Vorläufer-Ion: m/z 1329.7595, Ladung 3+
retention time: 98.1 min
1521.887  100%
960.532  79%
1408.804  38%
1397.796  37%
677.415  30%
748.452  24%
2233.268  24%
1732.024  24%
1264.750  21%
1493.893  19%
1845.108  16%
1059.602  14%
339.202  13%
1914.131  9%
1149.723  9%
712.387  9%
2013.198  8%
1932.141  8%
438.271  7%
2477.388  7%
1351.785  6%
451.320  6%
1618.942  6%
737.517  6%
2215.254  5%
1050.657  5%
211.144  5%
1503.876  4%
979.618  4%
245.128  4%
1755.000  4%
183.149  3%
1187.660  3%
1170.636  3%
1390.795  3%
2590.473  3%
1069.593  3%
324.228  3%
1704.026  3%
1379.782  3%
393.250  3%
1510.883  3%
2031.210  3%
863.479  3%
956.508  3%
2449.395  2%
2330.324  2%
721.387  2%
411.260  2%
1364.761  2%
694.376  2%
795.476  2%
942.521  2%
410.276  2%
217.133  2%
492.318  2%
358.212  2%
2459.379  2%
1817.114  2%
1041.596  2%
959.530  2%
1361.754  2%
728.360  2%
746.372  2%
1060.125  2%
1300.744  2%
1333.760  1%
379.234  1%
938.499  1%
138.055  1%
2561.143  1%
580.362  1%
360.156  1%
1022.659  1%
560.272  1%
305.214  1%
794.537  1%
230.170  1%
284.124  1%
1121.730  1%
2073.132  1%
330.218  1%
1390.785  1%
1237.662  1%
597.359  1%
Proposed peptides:
- [TMTpro]-K[TMTpro]GGQAVDSGIPLLSVSDPFIPLQVPDAPEK[TMTpro] - 0.99
Chemical formula: C163[13C]21H299N37[15N]6O53 | Precursor mass error: +0.4 ppm | Matched intensity: 92% | Protein match: AP2-associated protein kinase 1 (Aak1, P0C1X8) | Location: 762-791 | Species: Rattus norvegicus | Residues whose order the peaks leave open: G3-Q4, S16-D17
Peaks accounted for:
IP-CO internal: 183.149
IP internal: 211.144
PF-CO internal: 217.133
PF internal: 245.128
PDA internal: 284.124
cleaved tag: 305.214
IPL internal: 324.228
PLQ internal: 339.202
PFI internal: 358.212
DPF internal: 360.156
PLLS internal: 411.260
PLQV internal: 438.271
y1+: 451.320
y2+: 580.362
PLLSVS internal: 597.359
y3+: 677.415
b1+: 737.517
y4+: 748.452
b2+: 794.537
y5+: 863.479
y6-H2O+: 942.521
y6+: 960.532
b4+: 979.618
a5+: 1022.659
y7-H2O+: 1041.596
b5+: 1050.657
y7+: 1059.602
a6+: 1121.730
b6+: 1149.723
y8-NH3+: 1170.636
y8+: 1187.660
b7+: 1264.750
y9+: 1300.744
b8-H2O+: 1333.760
b8+: 1351.785
y10-H2O+: 1379.782
b9-H2O+: 1390.795
y10+: 1397.796
b9+: 1408.804
a10+: 1493.893
b10-H2O+: 1503.876
y11+: 1510.883
b10+: 1521.887
b11+: 1618.942
a12+: 1704.026
b12+: 1732.024
y13+: 1755.000
a13+: 1817.114
b13+: 1845.108
b14-H2O+: 1914.131
b14+: 1932.141
b15-H2O+: 2013.198
b15+: 2031.210
b17-H2O+: 2215.254
b17+: 2233.268
b18+: 2330.324
a19+: 2449.395
b19-H2O+: 2459.379
b19+: 2477.388
b20+: 2590.473

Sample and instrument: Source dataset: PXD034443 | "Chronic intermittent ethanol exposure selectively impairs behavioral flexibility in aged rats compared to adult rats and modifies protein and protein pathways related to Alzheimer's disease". Derived from Rattus norvegicus. Experimental condition: material: hippocampus; time: aged (70 weeks old at start); tmt mix: ethanol gavage and water gavage rats; fraction: 10. The protease here was trypsin. The experiment used Q Exactive HF as its mass spectrometer.